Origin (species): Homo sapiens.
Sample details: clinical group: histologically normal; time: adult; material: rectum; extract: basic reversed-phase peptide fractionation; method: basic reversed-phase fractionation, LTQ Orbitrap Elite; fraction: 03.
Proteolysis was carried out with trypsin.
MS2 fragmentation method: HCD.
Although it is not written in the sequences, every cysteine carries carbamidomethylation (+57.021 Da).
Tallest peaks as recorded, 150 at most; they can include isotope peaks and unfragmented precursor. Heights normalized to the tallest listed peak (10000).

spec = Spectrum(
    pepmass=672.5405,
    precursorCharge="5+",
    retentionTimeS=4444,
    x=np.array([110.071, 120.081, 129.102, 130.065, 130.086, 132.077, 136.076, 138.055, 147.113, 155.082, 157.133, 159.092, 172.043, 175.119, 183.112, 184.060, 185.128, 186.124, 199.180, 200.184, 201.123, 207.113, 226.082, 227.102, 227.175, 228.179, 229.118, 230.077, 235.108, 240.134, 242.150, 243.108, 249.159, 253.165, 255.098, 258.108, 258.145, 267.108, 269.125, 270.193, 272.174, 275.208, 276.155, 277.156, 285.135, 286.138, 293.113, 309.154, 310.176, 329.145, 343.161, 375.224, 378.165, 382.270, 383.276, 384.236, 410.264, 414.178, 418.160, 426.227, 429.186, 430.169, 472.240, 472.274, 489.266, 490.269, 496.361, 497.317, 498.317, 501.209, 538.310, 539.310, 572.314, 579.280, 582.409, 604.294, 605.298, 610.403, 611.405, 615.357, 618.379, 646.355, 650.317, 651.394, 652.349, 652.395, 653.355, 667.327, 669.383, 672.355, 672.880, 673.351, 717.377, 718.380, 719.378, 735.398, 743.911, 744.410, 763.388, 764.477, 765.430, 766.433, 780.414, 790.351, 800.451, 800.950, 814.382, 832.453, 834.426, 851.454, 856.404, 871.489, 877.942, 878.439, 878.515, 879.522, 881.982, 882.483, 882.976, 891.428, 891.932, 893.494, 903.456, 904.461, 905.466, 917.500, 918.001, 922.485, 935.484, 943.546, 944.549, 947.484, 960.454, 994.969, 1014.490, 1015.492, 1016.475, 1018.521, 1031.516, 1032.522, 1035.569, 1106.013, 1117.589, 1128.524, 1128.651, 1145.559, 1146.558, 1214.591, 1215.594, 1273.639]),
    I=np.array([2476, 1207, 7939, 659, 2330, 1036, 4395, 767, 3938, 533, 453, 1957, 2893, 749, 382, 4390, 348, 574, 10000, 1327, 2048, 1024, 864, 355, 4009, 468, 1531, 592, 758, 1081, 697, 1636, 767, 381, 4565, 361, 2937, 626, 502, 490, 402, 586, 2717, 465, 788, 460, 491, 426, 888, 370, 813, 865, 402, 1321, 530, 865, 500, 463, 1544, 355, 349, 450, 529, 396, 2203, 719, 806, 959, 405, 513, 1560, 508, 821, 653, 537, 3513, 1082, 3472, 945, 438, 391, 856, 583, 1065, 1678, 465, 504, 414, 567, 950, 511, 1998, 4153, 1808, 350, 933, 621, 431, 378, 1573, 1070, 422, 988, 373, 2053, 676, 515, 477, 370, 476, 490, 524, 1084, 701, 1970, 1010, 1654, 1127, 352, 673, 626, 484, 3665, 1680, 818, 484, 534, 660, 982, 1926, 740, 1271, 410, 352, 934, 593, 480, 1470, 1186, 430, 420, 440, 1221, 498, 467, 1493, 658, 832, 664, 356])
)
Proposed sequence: ILLRNPGNQAAYEHFETMKNQWIDNVEK (confidence 0.99)
Modified residues: none | Formula: C149H228N42O45S | Intensity explained: 59% | Cleavages seen: 16 of 27 | Protein match: Vinculin (VCL, P18206) | Position in protein: 681-708 | Species: Homo sapiens
Marked peaks: 110.071 (immonium H), 120.081 (immonium F), 129.102 (y1-H2O), 130.086 (y1-NH3), 136.076 (immonium Y), 147.113 (y1), 155.082 (int PG), 159.092 (immonium W), 199.180 (a2), 200.184 (a2 13C), 201.123 (int ID-CO), 207.113 (int AY-CO), 227.175 (b2), 228.179 (b2 13C), 229.118 (int ID), 230.077 (int DN), 235.108 (int AY), 243.108 (int NQ), 258.145 (y2-H2O), 267.108 (int EH), 269.125 (int NPG), 270.193 (int LR), 276.155 (y2), 277.156 (y2 13C), 285.135 (int HF), 293.113 (int YE), 329.145 (int DNV), 343.161 (int IDN), 375.224 (y3), 378.165 (int FET), 383.276 (int LLR), 384.236 (int LRN), 414.178 (int EHF), 429.186 (int NQW), 430.169 (int YEH), 472.240 (y4-NH3), 489.266 (y4), 490.269 (y4 13C), 496.361 (b4), 497.317 (int LLRN), 498.317 (int LLRN 13C), 501.209 (int AYEH), 582.409 (a5), 604.294 (y5), 605.298 (y5 13C), 610.403 (b5), 611.405 (b5 13C), 717.377 (y6), 718.380 (y6 13C), 719.378 (y6 13C2), 764.477 (b7), 780.414 (b14-H2O++), 878.515 (b8), 879.522 (b8 13C), 891.428 (y14++), 891.932 (y14++ 13C), 903.456 (y7), 904.461 (y7 13C), 905.466 (y7 13C2), 1014.490 (y8-NH3), 1015.492 (y8-NH3 13C), 1031.516 (y8), 1032.522 (y8 13C), 1106.013 (y17++), 1128.524 (y9-NH3), 1145.559 (y9), 1146.558 (y9 13C)